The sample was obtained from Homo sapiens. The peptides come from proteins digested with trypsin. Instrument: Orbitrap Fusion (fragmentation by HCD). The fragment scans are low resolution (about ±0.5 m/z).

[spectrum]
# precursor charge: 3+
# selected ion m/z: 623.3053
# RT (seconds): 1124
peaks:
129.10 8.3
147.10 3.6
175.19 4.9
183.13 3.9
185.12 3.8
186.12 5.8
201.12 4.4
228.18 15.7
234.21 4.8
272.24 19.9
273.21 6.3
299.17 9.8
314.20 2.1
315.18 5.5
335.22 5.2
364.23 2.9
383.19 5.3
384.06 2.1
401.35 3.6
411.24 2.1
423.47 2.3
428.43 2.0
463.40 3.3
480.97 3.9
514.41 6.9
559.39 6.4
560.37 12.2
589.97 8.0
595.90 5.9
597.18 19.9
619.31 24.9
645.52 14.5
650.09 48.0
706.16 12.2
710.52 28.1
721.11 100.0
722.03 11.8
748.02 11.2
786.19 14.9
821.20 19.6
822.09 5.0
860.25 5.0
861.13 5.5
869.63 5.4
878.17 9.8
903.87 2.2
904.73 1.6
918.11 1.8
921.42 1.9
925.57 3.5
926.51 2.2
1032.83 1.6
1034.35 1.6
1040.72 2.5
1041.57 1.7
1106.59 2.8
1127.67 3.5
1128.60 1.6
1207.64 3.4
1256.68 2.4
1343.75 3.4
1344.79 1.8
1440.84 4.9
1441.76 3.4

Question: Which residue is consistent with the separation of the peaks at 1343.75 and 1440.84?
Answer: The residue matching the gap of 97.09 is proline (P), residue mass 97.05.

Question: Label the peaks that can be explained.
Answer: 147.10 is y1, 234.21 is y2, 335.22 is y3, 597.18 is y5, 925.57 is y8, 1040.72 is y9, 1127.67 is y10, 1256.68 is y11, 1343.75 is y12, 1440.84 is y13, 721.11 is y13++, 821.20 is y15++, 878.17 is y16++, 228.18 is b2, 299.17 is b3, 129.10 is y1-H2O, 411.24 is b4-NH3, 926.51 is y8 13C, 1041.57 is y9 13C, 1128.60 is y10 13C, 1344.79 is y12 13C, 1441.76 is y13 13C

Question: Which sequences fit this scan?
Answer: INAEPSESDTARYVTSK
Posterior probability: 99%
Alternatives: none close

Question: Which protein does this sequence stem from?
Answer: Cytosolic carboxypeptidase 1 (AGTPBP1, Q9UPW5), residues 28 to 44.